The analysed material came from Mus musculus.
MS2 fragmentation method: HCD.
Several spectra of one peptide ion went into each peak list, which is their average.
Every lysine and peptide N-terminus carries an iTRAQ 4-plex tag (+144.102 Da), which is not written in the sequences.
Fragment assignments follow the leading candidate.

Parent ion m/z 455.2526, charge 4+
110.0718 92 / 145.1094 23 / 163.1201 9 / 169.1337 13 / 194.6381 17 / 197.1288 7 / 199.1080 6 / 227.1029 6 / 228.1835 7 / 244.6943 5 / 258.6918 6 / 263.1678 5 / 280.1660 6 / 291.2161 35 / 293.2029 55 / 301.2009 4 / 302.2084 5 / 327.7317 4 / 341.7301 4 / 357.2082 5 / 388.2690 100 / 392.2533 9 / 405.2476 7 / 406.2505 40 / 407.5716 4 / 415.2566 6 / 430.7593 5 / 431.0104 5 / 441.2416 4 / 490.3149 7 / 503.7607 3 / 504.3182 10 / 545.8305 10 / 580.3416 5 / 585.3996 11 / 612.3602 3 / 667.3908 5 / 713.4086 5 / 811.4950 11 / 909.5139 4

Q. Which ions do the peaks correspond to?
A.
291.2161: y1 +K
388.2690: y2 +P
194.6381: y2^2
263.1678: y3^2 +H
612.3602: y4 +S
713.4086: y5 +T
357.2082: y5^2
258.6918: b2^2 +VK
503.7607: b6^2
585.3996: b3-H3PO4
293.2029: b3-H3PO4^2
341.7301: b4-H3PO4^2
811.4950: b5-H3PO4
406.2505: b5-H3PO4^2
430.7593: p-H3PO4^4
169.1337: internal-PV-CO
197.1288: internal-PV
199.1080: internal-PE-CO
227.1029: internal-PE
110.0718: immonium H
145.1094: whole tag
431.0104: p-H3PO4^4 isotope

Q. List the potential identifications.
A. {"VKS(+79.97)PEPVTSHPK": "99%"}

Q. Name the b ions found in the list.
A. b2 and b6.

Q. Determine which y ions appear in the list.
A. y1, y2, y3, y4 and y5.